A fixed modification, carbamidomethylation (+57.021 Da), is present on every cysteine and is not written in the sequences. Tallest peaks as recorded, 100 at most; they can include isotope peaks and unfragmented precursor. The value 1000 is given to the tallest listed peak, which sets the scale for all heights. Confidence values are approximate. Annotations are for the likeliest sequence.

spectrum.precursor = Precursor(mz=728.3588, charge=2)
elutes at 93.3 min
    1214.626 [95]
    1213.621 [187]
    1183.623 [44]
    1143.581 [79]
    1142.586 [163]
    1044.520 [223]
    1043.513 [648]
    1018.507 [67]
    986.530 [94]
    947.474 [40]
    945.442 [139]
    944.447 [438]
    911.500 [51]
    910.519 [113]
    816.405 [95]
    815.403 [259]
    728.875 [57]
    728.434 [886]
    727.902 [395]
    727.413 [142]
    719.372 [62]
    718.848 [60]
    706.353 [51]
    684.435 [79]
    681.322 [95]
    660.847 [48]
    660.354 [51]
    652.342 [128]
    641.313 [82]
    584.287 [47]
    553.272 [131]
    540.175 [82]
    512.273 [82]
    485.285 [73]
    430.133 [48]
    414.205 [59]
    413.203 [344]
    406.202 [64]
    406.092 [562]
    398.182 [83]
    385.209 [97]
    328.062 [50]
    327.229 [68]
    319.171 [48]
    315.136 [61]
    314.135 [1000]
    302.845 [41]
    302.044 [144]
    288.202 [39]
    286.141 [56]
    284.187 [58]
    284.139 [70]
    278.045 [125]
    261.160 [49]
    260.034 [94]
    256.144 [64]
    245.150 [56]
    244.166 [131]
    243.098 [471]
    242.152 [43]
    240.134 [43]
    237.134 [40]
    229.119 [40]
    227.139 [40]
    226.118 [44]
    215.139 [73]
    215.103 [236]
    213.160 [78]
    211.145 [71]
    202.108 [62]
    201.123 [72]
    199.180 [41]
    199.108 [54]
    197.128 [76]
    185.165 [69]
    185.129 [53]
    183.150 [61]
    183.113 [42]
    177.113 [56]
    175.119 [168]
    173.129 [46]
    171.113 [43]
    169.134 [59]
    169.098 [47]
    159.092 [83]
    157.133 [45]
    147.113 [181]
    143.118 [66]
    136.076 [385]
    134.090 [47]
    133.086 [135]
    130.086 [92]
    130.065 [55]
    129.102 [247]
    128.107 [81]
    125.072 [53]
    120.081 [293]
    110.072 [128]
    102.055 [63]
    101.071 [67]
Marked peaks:
175.119  y1 +R
319.171  y3 +GS
406.202  y4 +S
553.272  y5 +F
652.342  y6 +V
815.403  y7 +Y
944.447  y8 +E
1043.513  y9 +V
1142.586  y10 +V
1213.621  y11 +A
243.098  b2 +[+26.0157]-SE
314.135  b3 +A
413.203  b4 +V
512.273  b5 +V
641.313  b6 +E
215.103  a2
286.141  a3
385.209  a4
143.118  int AV-CO
171.113  int AV
201.123  int VE-CO
229.119  int VE
102.055  immonium E
120.081  immonium F
136.076  immonium Y
315.136  b3 13C
414.205  b4 13C
816.405  y7 13C
945.442  y8 13C
1044.520  y9 13C
1143.581  y10 13C
1214.626  y11 13C
Plausible peptides:
- [+26.0157]-SEAVVEYVFSGSR, 0.80
Measured neutral mass: 1454.703 Da

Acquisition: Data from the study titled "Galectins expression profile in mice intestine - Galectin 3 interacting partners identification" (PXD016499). Taxon: Mus musculus. Sample conditions: strain: C57BL/6; material: jejunum enterocytes. Digested with trypsin. Ions fragmented via HCD.